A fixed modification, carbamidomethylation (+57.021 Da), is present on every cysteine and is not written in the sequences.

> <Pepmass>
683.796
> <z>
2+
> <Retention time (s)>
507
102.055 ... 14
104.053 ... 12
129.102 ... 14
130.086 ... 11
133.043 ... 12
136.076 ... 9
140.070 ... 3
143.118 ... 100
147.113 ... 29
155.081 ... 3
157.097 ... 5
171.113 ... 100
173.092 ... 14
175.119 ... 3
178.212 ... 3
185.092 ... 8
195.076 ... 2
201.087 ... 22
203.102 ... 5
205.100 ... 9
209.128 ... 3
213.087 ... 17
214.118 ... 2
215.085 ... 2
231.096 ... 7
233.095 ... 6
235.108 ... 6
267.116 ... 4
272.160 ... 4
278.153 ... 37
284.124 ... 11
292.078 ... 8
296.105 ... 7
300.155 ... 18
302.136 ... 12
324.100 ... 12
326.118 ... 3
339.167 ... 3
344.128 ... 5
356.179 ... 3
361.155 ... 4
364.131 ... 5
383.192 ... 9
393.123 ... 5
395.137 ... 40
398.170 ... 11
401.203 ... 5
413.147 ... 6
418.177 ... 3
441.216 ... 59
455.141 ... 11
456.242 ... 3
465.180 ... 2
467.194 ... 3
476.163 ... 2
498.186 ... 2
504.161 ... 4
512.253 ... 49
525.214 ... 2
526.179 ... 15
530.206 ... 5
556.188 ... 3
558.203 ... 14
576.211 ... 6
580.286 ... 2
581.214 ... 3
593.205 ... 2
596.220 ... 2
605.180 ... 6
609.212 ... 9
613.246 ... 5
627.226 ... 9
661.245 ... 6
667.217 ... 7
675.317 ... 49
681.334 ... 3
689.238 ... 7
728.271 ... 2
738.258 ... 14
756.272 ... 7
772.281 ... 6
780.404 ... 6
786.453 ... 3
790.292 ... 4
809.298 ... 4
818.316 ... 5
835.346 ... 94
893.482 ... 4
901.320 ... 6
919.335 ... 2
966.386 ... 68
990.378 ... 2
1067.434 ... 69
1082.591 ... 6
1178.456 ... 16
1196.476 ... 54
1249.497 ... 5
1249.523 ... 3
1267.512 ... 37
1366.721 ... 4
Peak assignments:
102.06  imm(E)
104.05  imm(M)
129.10  y1-H2O
130.09  y1-NH3
133.04  imm(C(cam))
136.08  imm(Y)
143.12  a2
147.11  y1
171.11  b2
173.09  int AE-CO
201.09  int AE
203.10  int ET-CO
205.10  int TM-CO
213.09  int ET-H2O
215.09  int TM-H2O
231.10  int ET
233.10  int TM
235.11  int YA
272.16  a3
278.15  y2
284.12  int AET-H2O
292.08  int MC
296.11  int CY-CO
300.16  b3
302.14  int AET
324.10  int CY
383.19  b4-H2O
393.12  int TMC
395.14  int CYA
398.17  int YAY
401.20  b4
418.18  y6^2
441.22  y3
455.14  int MCY
512.25  y4
525.21  y8-H2O^2
526.18  int MCYA
556.19  int TMCY
558.20  int CYAY
675.32  y5
818.32  y6-NH3
835.35  y6
966.39  y7
1067.43  y8
1178.46  y9-H2O
1196.48  y9
1249.50  y10-H2O
1267.51  y10
Sequence: VAETMCYAYMK [99%]
Share of listed intensity explained: 83%
Backbone bonds with an ion: 10 of 10
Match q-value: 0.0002
Precursor neutral mass: 1365.577 Da

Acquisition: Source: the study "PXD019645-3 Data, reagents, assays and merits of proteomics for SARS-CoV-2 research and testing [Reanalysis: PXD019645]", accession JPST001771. Recorded for this sample: material: cells. Proteolytic enzyme: trypsin. The instrument was Orbitrap Fusion Lumos.